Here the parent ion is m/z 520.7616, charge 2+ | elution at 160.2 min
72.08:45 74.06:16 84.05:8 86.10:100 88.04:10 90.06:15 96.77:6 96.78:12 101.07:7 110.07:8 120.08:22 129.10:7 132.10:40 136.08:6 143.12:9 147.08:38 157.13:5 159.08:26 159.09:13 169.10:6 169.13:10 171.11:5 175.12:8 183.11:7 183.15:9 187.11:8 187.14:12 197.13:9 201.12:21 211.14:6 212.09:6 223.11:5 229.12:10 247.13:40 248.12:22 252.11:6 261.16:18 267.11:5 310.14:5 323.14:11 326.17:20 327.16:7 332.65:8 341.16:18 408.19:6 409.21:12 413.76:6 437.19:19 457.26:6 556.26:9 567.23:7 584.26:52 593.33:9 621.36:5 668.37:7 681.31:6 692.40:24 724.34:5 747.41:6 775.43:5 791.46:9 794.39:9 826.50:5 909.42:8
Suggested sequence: NAHNFPLDL
P(correct): 99%
Modifications: none | Molecular formula: C47H69N13O14 | Intensity explained: 48% | Backbone bonds with an ion: 6 of 8 | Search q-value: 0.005 | Precursor neutral mass: 1039.509 Da | Termini: one end was not made by the enzyme | Order not shown by the fragments: N1-H3
Annotated peaks: imm L/I 86.10; b5 584.26; y2 247.13; y1 132.10; imm F 120.08; internal PLD 326.17; b4 437.19; b6^2 341.16; b3 323.14; imm D 88.04; y2-H2O 229.12; b7 794.39; a5 556.26; internal PL-CO 183.15; b6-NH3^2 332.65; imm H 110.07; b8 909.42; b5-NH3 567.23; internal HN 252.11; internal PL 211.14; b6 681.31; y4 457.26

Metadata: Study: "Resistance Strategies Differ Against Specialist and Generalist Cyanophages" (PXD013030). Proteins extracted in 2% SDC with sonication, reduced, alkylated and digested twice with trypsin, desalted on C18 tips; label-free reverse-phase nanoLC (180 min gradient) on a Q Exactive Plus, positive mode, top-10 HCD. Conditions of this sample: organism: Synechococcus; treatment: cyanophage infection. enzyme=trypsin. Fragmentation type: HCD.